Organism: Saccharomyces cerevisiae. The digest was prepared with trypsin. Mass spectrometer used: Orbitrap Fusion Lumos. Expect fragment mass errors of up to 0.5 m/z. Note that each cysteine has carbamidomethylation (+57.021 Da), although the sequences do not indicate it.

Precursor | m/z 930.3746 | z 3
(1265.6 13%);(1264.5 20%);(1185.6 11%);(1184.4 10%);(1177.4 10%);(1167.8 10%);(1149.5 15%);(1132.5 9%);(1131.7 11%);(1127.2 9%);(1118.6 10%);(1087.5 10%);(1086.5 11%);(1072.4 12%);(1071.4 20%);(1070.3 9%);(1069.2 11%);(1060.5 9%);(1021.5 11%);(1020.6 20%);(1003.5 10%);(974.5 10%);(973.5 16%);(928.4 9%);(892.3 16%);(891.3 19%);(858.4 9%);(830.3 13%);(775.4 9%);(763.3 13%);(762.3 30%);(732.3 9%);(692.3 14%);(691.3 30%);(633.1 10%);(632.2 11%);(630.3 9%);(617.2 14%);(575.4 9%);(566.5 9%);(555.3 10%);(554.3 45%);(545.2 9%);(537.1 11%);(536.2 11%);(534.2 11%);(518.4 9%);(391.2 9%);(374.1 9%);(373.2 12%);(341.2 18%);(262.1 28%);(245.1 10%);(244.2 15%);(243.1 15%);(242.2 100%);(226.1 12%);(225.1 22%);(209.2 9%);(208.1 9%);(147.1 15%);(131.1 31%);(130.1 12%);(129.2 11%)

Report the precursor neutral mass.
2788.102 Da, the result of (m/z minus 1.00728) times 3.

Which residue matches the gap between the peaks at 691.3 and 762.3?
Measured gap 71.0 versus residue mass 71.0: a match to alanine (A).

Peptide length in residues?
22 residues.

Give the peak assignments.
130.1 (y1-NH3); 147.1 (y1); 242.2 (b2); 262.1 (y2); 341.2 (b3); 391.2 (y3); 536.2 (b9-H3PO4²⁺ or y4-H2O); 554.3 (y4); 555.3 (y4 M+1); 575.4 (y9²⁺); 691.3 (y5); 692.3 (y5 M+1); 762.3 (y6); 775.4 (b7-H3PO4); 891.3 (y7); 1020.6 (y8); 1021.5 (y8 M+1); 1071.4 (b9-H3PO4); 1072.4 (b9-H3PO4 M+1); 1118.6 (b18²⁺); 1149.5 (y9)

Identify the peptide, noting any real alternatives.
#1 LQVVS(+79.97)HET(+79.97)DINEDEEEAHYEDK (almost certain)